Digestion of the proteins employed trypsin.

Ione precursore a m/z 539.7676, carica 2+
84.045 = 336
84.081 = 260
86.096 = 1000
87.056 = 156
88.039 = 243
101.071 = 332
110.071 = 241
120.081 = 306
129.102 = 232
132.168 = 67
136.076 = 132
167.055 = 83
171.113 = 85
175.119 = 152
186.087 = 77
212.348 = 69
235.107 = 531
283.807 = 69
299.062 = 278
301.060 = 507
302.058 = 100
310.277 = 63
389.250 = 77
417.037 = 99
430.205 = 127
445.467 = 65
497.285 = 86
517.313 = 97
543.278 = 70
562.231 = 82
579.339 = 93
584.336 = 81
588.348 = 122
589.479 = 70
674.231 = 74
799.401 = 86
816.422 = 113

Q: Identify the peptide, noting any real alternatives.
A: DFNNAQITR
Estimated probability: 99%
Lower-ranked matches: n/a

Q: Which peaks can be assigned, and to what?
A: 86.096 imm. L/I, 235.107 a2, 84.045 imm. Q-NH3, 101.071 imm. Q, 120.081 imm. F, 88.039 a1, 87.056 imm. N, 175.119 y1, 588.348 y5, 816.422 y7, 517.313 y4, 799.401 y7-NH3, 562.231 b5, 186.087 int. NA, 389.250 y3

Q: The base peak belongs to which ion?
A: Peak at m/z 86.096, assigned imm. L/I: the immonium ion of leucine or isoleucine.

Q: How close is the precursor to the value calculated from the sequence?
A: Calculated m/z: 539.7674; error: +0.3 ppm.

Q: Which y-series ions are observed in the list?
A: y1, y3, y4, y5 and y7.

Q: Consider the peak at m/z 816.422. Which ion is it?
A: Peak m/z 816.422 -> y7: the last 7 residues (NNAQITR), charge 1+.